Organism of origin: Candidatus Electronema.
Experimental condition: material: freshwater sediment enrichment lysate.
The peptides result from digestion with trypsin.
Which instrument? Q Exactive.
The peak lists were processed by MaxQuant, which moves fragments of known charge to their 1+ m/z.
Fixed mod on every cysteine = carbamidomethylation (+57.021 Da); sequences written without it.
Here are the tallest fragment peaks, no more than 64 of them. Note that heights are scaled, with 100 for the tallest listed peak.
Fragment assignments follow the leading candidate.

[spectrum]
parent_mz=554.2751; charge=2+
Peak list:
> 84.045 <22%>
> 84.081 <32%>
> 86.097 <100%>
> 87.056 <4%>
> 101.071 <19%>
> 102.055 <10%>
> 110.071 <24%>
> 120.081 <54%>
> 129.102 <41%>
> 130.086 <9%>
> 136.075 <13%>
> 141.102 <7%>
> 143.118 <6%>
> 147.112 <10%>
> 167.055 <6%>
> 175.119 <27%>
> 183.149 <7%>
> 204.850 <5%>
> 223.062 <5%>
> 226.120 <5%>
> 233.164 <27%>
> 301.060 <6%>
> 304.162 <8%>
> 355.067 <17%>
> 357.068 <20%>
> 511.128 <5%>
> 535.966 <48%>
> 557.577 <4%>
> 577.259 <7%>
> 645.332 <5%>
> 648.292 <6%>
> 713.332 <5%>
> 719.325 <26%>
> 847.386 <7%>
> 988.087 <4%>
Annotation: 175.119 (y1), 304.162 (y2), 577.259 (y5), 648.292 (y6), 719.325 (y7), 847.386 (y8), 233.164 (a2), 84.045 (imm. E-H2O), 86.097 (imm. L/I), 101.071 (imm. Q), 102.055 (imm. E), 120.081 (imm. F)
Leading candidate: FLQAAGSEER (prob. 0.99)
Modified residues: none
Monoisotopic mass: 1106.5356 Da
Cleavages seen: 6 of 9
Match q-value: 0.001
Protein: Protein HflC (CDV28_11411, A0A521G1P2)
Location: 112-121